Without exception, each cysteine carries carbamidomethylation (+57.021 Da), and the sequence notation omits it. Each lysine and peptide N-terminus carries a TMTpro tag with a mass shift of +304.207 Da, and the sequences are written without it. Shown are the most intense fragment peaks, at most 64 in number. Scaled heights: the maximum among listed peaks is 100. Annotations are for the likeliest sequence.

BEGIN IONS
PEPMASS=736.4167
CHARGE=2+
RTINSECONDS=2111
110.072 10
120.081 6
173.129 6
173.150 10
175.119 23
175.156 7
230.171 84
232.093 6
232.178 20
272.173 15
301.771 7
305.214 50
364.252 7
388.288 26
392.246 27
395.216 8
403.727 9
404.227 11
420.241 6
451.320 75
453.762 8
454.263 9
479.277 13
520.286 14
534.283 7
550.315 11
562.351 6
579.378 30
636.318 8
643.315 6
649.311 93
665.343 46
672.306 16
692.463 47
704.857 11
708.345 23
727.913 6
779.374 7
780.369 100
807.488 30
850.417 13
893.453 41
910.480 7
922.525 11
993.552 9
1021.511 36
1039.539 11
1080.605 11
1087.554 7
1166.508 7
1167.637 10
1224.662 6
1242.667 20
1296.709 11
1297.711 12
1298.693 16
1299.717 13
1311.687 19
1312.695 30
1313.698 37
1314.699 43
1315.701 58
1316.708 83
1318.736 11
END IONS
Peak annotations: y1 +K at 451.320 | y2 +Q at 579.378 | y3 +L at 692.463 | y4 +D at 807.488 | y5 +D at 922.525 | y6 +A at 993.552 | b1 +S at 392.246 | b2 +S at 479.277 | b3 +A at 550.315 | b4 +D at 665.343 | b5 +D at 780.369 | b6 +L at 893.453 | b7 +Q at 1021.511 | y2-NH3 at 562.351 | a1 at 364.252 | tag ion at 305.214
Interpretation: SSADDLQK
Conf.: high
Chemical formula: C50[13C]14H108N12[15N]4O22; Monoisotopic mass: 1470.8175 Da; Bonds covered: 7 of 7; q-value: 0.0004; Measured neutral mass: 1470.819 Da

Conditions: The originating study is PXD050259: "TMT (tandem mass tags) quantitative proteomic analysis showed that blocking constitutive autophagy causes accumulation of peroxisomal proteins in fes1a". The material is from Arabidopsis thaliana. Digestion protease: trypsin. The mass spectrometer used was Q Exactive HF, with HCD as the fragmentation method.